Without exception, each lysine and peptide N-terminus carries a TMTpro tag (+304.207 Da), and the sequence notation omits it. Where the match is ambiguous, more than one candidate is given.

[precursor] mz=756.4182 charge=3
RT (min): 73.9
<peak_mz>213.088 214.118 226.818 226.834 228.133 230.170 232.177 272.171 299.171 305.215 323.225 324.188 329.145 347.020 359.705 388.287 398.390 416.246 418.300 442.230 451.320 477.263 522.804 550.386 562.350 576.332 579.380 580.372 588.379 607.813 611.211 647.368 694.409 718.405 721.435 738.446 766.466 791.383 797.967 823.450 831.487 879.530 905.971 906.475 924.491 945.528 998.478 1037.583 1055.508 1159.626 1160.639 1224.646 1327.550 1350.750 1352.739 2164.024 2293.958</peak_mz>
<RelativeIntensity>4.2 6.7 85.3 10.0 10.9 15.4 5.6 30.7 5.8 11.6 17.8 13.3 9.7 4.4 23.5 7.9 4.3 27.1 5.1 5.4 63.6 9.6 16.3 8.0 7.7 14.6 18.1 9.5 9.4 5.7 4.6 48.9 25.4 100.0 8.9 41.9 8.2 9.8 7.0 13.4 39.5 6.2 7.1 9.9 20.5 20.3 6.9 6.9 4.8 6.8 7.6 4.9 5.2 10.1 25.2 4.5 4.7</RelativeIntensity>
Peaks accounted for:
451.320  y1 +K
579.380  y2 +Q
694.409  y3 +D
823.450  y4 +E
924.491  y5 +T
1037.583  y6 +L
477.263  b2 +GD
576.332  b3 +V
647.368  b4 +A
718.405  b5 +A
831.487  b6 +L
945.528  b7 +N
1159.626  b9 +VD
562.350  y2-NH3
906.475  y5-H2O
214.118  internal-NV
228.133  internal-LN
299.171  internal-ALN
329.145  internal-NVD
442.230  internal-LNVD
305.215  tag ion
1160.639  b9 isotope
Potential peptides:
1) GDVAALNVDALTEDQK | 99%
PTMs: only the fixed ones
Error: +1.1 ppm
Cleavages seen: 13 of 15
Neutral mass: 2266.233 Da

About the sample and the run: Proteolytic enzyme: trypsin. MS instrument: Orbitrap Fusion Lumos.